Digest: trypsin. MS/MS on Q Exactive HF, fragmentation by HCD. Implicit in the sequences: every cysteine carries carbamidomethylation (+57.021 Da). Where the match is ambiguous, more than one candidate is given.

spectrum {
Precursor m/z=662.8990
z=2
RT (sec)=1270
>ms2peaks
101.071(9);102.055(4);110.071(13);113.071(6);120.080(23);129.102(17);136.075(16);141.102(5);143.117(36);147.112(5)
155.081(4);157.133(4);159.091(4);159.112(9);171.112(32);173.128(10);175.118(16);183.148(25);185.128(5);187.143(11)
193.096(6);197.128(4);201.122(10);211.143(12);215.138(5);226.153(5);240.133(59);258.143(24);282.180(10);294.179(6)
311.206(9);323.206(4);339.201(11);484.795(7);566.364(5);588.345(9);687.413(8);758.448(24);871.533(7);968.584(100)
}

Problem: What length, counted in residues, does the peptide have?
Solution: It contains 14 residues.

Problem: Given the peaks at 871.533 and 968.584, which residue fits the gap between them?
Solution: They sit 97.051 apart, and that matches proline (P) (residue mass 97.053).

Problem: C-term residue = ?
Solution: Arginine (R).

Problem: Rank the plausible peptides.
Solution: GISVPIAVTALGAR (prob. 99%)

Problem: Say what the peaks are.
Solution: 175.118 y(1); 588.345 y(6); 687.413 y(7); 758.448 y(8); 871.533 y(9); 968.584 y(10); 484.795 y(10)(2+); 171.112 b(2); 258.143 b(3); 240.133 b(3)-18; 339.201 b(4)-18; 143.117 a(2); 157.133 int IA-28; 173.128 int IS-28; 183.148 int PI-28; 185.128 int IA; 197.128 int VP; 201.122 int IS; 211.143 int PI; 282.180 int PIA

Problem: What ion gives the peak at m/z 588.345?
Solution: The ion at m/z 588.345 is y(6), corresponding to the last 6 residues (TALGAR), charge 1+.

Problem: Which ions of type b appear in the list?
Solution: b2 and b3.

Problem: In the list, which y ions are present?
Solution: y1, y6, y7, y8, y9 and y10.

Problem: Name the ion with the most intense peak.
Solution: m/z 968.584 is labelled y(10), which refers to the last 10 residues (PIAVTALGAR), charge 1+.